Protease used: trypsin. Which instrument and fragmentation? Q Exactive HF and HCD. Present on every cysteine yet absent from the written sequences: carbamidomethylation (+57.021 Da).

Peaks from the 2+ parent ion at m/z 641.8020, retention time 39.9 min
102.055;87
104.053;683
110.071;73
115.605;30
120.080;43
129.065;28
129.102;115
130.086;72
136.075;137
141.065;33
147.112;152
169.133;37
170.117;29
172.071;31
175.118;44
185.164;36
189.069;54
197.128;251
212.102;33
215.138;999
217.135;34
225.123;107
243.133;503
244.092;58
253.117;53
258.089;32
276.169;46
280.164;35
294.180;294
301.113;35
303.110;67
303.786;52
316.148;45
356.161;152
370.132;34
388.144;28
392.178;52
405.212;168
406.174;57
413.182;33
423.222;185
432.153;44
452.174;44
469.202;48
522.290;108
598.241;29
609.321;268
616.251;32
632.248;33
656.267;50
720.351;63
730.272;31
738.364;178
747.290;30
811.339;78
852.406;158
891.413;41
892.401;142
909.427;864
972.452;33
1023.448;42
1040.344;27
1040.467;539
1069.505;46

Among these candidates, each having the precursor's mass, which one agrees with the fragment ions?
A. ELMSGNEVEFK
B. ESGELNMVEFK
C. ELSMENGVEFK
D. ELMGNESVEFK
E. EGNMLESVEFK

ELMGNESVEFK (D). Totals of matched b and y ions: 7 for A, 4 for B, 6 for C, 10 for D and 8 for E.

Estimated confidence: firm, 99%
Labelled peaks:
147.11 y1+
294.18 y2+
423.22 y3+
522.29 y4+
609.32 y5+
738.36 y6+
852.41 y7+
909.43 y8+
1040.47 y9+
243.13 b2+
129.10 y1-H2O+
130.09 y1-NH3+
276.17 y2-H2O+
405.21 y3-H2O+
720.35 y6-H2O+
891.41 y8-H2O+
892.40 y8-NH3+
1023.45 y9-NH3+
225.12 b2-H2O+
356.16 b3-H2O+
413.18 b4-H2O+
656.27 b6-H2O+
102.06 a1+
215.14 a2+
172.07 int(GN)
189.07 int(MG)
244.09 int(NE)
301.11 int(GNE)
303.11 int(MGN)
316.15 int(ESV)
388.14 int(GNES)
432.15 int(MGNE)
104.05 imm. M
120.08 imm. F